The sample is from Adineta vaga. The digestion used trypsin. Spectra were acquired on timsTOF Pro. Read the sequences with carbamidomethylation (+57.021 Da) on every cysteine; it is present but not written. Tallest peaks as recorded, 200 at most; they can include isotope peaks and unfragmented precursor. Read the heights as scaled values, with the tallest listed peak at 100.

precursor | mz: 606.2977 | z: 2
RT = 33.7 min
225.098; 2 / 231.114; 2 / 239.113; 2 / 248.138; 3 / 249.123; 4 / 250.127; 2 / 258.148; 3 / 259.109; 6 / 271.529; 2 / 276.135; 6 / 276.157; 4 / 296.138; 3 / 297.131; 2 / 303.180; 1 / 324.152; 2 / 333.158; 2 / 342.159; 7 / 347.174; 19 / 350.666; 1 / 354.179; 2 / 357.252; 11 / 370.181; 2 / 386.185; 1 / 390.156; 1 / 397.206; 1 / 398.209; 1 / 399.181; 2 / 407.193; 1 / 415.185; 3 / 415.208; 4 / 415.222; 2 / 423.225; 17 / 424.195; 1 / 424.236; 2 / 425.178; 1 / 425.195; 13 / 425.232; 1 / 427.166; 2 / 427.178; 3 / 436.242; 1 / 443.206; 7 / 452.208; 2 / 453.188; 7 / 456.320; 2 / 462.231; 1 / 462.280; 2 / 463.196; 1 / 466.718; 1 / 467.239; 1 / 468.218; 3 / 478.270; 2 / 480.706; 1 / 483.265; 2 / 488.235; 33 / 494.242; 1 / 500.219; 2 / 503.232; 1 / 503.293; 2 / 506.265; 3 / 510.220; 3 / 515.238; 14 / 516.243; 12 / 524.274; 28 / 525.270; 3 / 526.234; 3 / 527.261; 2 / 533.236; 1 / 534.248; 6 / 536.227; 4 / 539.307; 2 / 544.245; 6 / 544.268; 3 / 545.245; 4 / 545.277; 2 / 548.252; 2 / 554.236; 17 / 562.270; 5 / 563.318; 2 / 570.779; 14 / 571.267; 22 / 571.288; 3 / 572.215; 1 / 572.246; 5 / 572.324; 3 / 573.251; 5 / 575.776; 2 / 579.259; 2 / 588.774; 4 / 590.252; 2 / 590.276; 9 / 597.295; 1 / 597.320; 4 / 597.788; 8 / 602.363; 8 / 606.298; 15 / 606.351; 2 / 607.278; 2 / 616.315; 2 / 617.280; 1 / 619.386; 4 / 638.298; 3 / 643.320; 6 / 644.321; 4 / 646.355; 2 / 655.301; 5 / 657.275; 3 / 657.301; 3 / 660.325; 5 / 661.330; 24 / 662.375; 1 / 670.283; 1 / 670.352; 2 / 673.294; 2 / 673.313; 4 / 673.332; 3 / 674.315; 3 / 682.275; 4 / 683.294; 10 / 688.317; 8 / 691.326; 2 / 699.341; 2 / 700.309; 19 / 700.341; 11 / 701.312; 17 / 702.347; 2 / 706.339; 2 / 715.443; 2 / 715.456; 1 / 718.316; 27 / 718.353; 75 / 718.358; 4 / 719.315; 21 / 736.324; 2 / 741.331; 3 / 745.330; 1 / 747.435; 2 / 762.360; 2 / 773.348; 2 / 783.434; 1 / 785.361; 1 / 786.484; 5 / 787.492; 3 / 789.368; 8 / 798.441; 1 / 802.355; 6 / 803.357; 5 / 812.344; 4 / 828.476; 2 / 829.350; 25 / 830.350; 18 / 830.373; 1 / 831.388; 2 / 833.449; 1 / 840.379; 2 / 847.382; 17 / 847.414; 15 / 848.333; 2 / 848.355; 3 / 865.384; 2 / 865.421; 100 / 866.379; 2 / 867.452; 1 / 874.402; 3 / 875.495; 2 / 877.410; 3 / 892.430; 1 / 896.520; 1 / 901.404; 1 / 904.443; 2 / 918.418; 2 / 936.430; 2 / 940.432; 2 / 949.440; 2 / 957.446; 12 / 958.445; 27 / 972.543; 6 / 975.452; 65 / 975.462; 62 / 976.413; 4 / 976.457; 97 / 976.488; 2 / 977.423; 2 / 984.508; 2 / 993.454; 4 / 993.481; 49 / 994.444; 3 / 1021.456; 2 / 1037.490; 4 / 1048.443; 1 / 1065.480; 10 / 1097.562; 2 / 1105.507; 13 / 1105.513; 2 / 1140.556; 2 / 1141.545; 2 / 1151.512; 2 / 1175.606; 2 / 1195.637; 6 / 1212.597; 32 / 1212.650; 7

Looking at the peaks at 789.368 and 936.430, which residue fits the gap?
Spacing 147.062 -> phenylalanine (F), residue mass 147.068.

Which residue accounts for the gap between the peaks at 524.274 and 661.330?
A difference of 137.056 is observed; it matches histidine (H), residue mass 137.059.

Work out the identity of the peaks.
276.157: y2 | 423.225: y3 | 524.274: y4 | 661.330: y5 | 718.353: y6 | 865.421: y7 | 993.481: y8 | 1140.556: y9 | 570.779: y9^2 | 347.174: b3 | 494.242: b4 | 688.317: b6 | 789.368: b7 | 936.430: b8 | 1065.480: b9 | 533.236: b9^2 | 258.148: y2-H2O | 506.265: y4-H2O | 643.320: y5-H2O | 700.341: y6-H2O | 847.414: y7-H2O | 975.462: y8-H2O | 976.457: y8-NH3 | 488.235: y8-H2O^2 | 562.270: y9-NH3^2 | 386.185: b7-H2O^2 | 918.418: b8-H2O | 1048.443: b9-NH3 | 660.325: a6 | 1037.490: a9 | 597.295: parent-H2O^2 | 597.788: parent-NH3^2 | 606.298: parent^2 | 231.114: int TF-H2O | 239.113: int HT | 248.138: int FQ-CO | 249.123: int TF | 276.135: int FQ | 296.138: int GHT | 333.158: int QFG | 342.159: int FGH | 443.206: int FGHT | 644.321: y5-H2O iso1

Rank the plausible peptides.
AFQFGHTFEK
Conf.: firm, 99%

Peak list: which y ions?
y2, y3, y4, y5, y6, y7, y8 and y9.

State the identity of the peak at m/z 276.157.
m/z 276.157 is identified as y2, representing the last 2 residues (EK), charge 1+.

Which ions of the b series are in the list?
b3, b4, b6, b7, b8 and b9.

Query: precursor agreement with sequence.
Theory gives m/z 606.2958; the error is then +3.1 ppm.